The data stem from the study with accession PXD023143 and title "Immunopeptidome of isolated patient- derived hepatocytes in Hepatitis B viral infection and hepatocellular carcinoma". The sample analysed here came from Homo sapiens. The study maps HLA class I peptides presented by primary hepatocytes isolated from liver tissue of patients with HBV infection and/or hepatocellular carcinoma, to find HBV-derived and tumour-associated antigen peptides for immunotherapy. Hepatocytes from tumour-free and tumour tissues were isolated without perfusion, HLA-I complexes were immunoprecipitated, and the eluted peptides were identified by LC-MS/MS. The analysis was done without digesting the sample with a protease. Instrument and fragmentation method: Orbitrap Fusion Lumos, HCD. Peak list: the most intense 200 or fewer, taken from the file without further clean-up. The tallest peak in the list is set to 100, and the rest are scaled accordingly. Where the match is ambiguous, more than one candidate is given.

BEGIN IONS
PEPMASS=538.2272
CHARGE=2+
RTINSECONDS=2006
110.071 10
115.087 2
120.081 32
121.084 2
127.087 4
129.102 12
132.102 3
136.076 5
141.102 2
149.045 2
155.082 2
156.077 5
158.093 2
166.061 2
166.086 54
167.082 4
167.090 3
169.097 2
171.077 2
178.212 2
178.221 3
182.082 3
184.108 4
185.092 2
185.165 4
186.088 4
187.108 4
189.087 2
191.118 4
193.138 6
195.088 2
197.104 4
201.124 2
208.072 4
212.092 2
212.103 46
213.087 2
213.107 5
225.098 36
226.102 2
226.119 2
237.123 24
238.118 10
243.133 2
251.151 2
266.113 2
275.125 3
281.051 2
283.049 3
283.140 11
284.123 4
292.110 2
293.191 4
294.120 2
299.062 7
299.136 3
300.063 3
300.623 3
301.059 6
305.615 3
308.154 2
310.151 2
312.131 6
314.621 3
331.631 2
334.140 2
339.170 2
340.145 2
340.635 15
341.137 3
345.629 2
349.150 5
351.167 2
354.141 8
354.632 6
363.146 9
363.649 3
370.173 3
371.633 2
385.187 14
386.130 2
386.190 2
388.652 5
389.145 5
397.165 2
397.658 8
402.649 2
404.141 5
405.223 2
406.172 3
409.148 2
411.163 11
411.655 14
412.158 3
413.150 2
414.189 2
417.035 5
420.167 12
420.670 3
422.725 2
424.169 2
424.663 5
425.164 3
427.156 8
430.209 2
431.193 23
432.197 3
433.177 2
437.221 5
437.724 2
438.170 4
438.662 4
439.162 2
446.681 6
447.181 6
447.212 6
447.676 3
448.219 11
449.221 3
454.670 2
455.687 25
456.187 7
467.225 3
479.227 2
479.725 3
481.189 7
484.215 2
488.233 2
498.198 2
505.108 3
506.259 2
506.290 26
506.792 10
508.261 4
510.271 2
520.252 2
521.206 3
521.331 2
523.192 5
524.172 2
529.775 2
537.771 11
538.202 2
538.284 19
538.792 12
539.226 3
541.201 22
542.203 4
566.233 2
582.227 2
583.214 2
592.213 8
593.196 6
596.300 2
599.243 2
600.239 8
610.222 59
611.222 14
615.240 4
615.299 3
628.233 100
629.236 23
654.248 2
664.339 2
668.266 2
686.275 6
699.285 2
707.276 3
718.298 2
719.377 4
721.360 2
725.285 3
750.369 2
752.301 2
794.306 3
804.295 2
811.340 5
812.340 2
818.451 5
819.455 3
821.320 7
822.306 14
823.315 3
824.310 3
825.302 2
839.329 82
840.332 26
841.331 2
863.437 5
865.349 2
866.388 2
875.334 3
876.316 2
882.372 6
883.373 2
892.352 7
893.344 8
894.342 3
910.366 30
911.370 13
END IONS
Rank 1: SHSDNSPNAF
Reliability: high, 99%
Other possibilities: n/a
Mods: none | Monoisotopic mass: 1074.4367 Da | Share of listed intensity explained: 65% | Bond coverage: 8 of 9 | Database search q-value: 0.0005 | Source protein: Sorbin and SH3 domain-containing protein 2 (SORBS2, O94875) | Location: 152-161 | Organism: Homo sapiens | Observed mass: 1074.440 Da
Explained peaks:
166.086	y1
237.123	y2
351.167	y3
448.219	y4
225.098	b2
312.131	b3
427.156	b4
541.201	b5
628.233	b6
314.621	b6²⁺
725.285	b7
363.146	b7²⁺
839.329	b8
420.167	b8²⁺
910.366	b9
455.687	b9²⁺
334.140	y3-NH3
430.209	y4-H2O
431.193	y4-NH3
294.120	b3-H2O
409.148	b4-H2O
523.192	b5-H2O
524.172	b5-NH3
610.222	b6-H2O
305.615	b6-H2O²⁺
707.276	b7-H2O
354.141	b7-H2O²⁺
354.632	b7-NH3²⁺
821.320	b8-H2O
822.306	b8-NH3
411.163	b8-H2O²⁺
411.655	b8-NH3²⁺
892.352	b9-H2O
893.344	b9-NH3
446.681	b9-H2O²⁺
197.104	a2
600.239	a6
882.372	a9
158.093	int(NA-CO)
167.082	int(SP-H2O)
184.108	int(PN-CO)
185.092	int(SP)
186.088	int(NA)
212.103	int(PN)
283.140	int(PNA)
299.136	int(NSP)
370.173	int(SPNA)
404.141	int(SDNS)
110.071	Imm-H
120.081	Imm-F
121.084	Imm-F+i
167.090	y1+i
213.107	int(PN)+i
226.102	b2+i
363.649	b7²⁺+i
412.158	b8-NH3²⁺+i
420.670	b8²⁺+i
432.197	y4-NH3+i
447.181	b9-H2O²⁺+i
449.221	y4+i
456.187	b9²⁺+i
542.203	b5+i
611.222	b6-H2O+i
629.236	b6+i
823.315	b8-NH3+i
824.310	b8-NH3+2i
840.332	b8+i
841.331	b8+2i
883.373	a9+i
894.342	b9-NH3+i
911.370	b9+i